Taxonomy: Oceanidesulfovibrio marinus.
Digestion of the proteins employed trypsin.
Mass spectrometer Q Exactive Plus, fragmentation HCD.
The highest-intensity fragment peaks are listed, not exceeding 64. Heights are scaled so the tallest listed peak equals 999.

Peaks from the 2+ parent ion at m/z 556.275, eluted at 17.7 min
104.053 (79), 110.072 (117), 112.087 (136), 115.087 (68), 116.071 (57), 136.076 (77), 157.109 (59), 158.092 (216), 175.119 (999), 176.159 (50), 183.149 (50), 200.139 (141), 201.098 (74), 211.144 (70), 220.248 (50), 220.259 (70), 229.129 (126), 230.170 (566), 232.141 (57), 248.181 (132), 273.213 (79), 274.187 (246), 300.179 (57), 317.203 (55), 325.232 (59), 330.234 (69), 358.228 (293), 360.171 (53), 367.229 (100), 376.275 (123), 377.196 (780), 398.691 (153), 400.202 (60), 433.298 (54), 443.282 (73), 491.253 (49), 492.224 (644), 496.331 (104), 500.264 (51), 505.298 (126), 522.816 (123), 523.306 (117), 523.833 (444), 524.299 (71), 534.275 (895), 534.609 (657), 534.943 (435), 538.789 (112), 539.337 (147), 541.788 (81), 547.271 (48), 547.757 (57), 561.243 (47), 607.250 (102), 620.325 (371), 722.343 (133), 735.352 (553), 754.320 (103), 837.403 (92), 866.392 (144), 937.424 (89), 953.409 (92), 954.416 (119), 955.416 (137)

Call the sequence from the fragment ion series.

Taking the precursor at m/z 556.275 with its charge of 2+, we get a neutral mass of 1110.535 Da.

From the C-terminus, the y series, with water plus one proton (19.018) as its origin:
y1 175.119: +156.101 = R
y3 377.196: +202.077 = a gap (could be A + M, or D + S, or T + T, in either order)
y4 492.224: +115.028 = D
y5 607.250: +115.026 = perhaps D
y6 754.320: +147.070 = F
Difference between MH+ and the last y ion: 357.22 = Q with the terminal +229.16

b ladder, starting at 1.007 for a proton, read from the N-terminus:
b1 358.228: +357.221 = Q with the terminal +229.16
b2 505.298: +147.070 = F
b3 620.325: +115.027 = perhaps D
b4 735.352: +115.027 = D
b5 866.392: +131.040 = M
b6 937.424: +71.032 = A
From: last b ion; to: whole peptide (MH+ - H2O); difference: 156.11 = R

Combined: (+229.16)-QF{115.027}DMAR. These steps give only the mass of each gap.

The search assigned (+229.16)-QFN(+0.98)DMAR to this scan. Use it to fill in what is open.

- N(+0.98): calculated 115.027, observed 115.027
Its calculated mass is 1110.533 Da, and the precursor gives 1110.535.

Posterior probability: 0.99
Identified fragments: 175.119 = y1 | 377.196 = y3 | 492.224 = y4 | 607.250 = y5 | 754.320 = y6 | 358.228 = b1 | 505.298 = b2 | 620.325 = b3 | 735.352 = b4 | 866.392 = b5 | 937.424 = b6 | 157.109 = y1-H2O | 158.092 = y1-NH3 | 229.129 = y2-NH3 | 360.171 = y3-NH3 | 330.234 = a1 | 547.271 = precursor-H2O++ | 547.757 = precursor-NH3++ | 104.053 = imm. M | 112.087 = imm. R-NH3 | 230.170 = cleaved tag